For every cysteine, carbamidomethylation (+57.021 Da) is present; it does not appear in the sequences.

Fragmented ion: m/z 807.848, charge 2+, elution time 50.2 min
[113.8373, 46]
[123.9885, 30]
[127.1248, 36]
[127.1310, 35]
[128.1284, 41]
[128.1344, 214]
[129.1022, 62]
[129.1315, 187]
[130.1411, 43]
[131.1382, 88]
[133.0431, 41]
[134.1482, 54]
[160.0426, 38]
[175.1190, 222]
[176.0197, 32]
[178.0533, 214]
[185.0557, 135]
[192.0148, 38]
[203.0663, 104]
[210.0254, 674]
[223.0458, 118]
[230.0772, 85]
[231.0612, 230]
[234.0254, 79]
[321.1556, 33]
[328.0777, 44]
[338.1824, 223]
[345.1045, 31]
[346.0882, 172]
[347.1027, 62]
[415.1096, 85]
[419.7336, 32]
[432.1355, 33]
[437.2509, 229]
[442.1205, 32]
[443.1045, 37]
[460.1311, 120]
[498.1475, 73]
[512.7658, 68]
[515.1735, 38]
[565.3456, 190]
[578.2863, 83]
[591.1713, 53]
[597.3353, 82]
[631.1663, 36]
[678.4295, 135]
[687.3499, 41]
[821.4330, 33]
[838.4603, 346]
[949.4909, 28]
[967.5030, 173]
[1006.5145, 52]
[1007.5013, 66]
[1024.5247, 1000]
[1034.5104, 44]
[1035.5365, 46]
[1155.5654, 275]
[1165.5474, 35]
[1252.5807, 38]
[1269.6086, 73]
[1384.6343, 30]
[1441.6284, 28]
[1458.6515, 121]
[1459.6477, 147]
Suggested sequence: DDDNMGECLKVYR
Est. probability: 0.99
Other contenders: none found
PTMs: only the fixed ones
Chemical formula: C65H103N19O25S2
Monoisotopic mass: 1613.6814 Da
Cleavages seen: 11 of 12
Peak annotations:
133.0431	immonium C(cam)
175.1190	y1
203.0663	a2
230.0772	DN internal
231.0612	b2
321.1556	y2-17
328.0777	b3-18
338.1824	y2
345.1045	DDN internal
346.0882	b3
347.1027	GEC internal
419.7336	y6(2+)
432.1355	a4
437.2509	y3
442.1205	b4-18
443.1045	b4-17
460.1311	b4
512.7658	y8(2+)
565.3456	y4
578.2863	y9(2+)
591.1713	b5
631.1663	b6-17
678.4295	y5
821.4330	y6-17
838.4603	y6
949.4909	y7-18
967.5030	y7
1006.5145	y8-18
1007.5013	y8-17
1024.5247	y8
1155.5654	y9
1252.5807	y10-17
1269.6086	y10
1384.6343	y11

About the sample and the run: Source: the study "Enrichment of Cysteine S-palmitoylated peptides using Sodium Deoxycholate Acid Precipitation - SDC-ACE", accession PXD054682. Organisms in this study: Acyrthosiphon pisum and Mus musculus. The sample: material: tissue membrane protein fraction (pooled TMT mix of six tissues); tmt channels: kidney, heart, brain, liver, brown adipose tissue, white adipose tissue (2 replicates each), tissue mixture; extract: SDC-ACE enriched de-palmitoylated peptides; method: TMTpro labelling, high pH RP fractionation, Orbitrap Exploris 480, HCD; fraction: high pH fraction 01. enzyme=trypsin. These are HCD spectra.